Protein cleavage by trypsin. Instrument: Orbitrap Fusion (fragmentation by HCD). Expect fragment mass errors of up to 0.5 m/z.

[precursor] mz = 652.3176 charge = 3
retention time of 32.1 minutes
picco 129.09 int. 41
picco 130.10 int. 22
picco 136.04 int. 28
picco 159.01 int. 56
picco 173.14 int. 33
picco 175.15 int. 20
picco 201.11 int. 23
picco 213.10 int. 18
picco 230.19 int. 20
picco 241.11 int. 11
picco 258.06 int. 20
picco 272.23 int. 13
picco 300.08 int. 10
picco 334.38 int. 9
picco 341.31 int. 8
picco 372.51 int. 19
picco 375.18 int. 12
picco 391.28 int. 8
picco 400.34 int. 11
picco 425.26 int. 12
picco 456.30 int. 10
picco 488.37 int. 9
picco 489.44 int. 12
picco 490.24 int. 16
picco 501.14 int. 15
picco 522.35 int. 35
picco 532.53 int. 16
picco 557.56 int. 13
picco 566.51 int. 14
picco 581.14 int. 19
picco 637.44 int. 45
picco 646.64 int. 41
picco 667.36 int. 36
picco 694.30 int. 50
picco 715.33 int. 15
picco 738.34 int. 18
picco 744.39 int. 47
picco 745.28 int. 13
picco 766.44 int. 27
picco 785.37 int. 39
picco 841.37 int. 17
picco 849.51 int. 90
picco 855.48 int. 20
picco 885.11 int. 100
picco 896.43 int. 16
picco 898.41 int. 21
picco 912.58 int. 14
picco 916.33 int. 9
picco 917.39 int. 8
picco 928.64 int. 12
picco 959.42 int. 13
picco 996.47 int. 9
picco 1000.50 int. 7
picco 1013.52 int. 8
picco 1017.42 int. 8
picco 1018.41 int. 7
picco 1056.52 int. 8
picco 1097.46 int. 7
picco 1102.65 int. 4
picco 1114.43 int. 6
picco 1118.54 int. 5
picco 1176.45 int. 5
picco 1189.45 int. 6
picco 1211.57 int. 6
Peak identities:
159.01: imm(W)
175.15: y1+
230.19: a2+
258.06: b2+ or b4++
372.51: b10+++
375.18: y3+
522.35: y4+
637.44: y5+
646.64: precursor-H2O+++
694.30: y6+
785.37: y14++
841.37: y7+ or b15++
849.51: y15++
885.11: y16++
898.41: y8+
1097.46: b10-NH3+
1114.43: b10+
Candidate: WAKEREAGEGFGDFTVR (confidence 99%)
Modifications: none; Molecular formula: C87H127N25O27; Matched intensity: 46%; Bonds covered: 10 of 16; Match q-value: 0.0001; Neutral mass: 1953.931 Da; Residues the ladder does not order: E4-E9, T15-V16